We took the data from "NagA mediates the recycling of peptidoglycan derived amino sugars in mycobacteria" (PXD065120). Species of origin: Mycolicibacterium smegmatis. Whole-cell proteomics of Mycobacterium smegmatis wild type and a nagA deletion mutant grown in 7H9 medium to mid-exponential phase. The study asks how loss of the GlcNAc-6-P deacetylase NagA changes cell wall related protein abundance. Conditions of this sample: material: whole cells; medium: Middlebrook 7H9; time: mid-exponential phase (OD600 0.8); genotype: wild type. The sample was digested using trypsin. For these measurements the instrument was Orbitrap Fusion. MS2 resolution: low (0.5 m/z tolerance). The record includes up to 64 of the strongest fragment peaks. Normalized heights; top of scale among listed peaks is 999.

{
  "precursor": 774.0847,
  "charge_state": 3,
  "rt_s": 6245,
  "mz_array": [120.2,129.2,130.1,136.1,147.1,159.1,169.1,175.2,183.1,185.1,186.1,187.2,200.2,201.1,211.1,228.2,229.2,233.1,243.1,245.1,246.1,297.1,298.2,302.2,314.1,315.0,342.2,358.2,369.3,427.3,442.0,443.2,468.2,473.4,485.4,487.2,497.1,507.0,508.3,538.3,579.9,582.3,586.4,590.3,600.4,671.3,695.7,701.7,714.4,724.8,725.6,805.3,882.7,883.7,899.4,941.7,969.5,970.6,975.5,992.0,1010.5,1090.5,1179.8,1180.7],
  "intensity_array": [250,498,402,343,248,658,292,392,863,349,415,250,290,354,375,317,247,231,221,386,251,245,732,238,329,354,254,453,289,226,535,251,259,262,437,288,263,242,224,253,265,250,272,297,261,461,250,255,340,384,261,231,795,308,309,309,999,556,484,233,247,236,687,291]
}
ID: ANEAGVELDELPISPAQVAAVVK, 99%
Monoisotopic mass: 2319.2322 Da | Share of listed intensity explained: 40% | Observed mass: 2319.232 Da
Peak assignments:
129.2: y(1)-H2O
147.1: y(1)
169.1: b(2)-NH3
186.1: b(2)
228.2: y(2)-H2O
297.1: b(3)-H2O
315.0: b(3)
442.0: y(9) 2+
485.4: y(10) 2+
487.2: y(5)
586.4: y(6)
590.3: y(12) 2+
671.3: b(7)
714.4: y(7)
882.7: y(9)
883.7: y(9) 13C
899.4: b(9)
969.5: y(10)
970.6: y(10) 13C
1010.5: b(10)-H2O
1179.8: y(12)
1180.7: y(12) 13C